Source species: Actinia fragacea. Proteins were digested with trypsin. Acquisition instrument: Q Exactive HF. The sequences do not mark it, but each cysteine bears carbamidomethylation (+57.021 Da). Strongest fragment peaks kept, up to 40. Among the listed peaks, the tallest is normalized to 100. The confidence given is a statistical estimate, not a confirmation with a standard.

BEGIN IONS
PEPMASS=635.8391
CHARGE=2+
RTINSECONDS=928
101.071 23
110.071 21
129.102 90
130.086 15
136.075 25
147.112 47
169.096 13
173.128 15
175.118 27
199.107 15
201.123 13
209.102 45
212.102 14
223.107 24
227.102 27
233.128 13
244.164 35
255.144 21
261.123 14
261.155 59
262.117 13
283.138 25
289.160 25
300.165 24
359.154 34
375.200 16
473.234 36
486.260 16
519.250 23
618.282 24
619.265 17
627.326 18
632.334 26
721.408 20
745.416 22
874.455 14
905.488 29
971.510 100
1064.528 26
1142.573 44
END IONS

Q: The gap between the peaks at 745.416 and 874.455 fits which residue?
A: The observed gap, 129.039, agrees with the residue mass of glutamate (E), 129.043.

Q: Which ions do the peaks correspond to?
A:
169.096 → b2-NH3
175.118 → y1
283.138 → b3-NH3
289.160 → y2
300.165 → b3
486.260 → y8++
519.250 → y4
627.326 → prec-NH3++
632.334 → y5
745.416 → y6
874.455 → y7
971.510 → y8
1142.573 → y10

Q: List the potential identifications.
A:
- KGNPELLTENR (99%)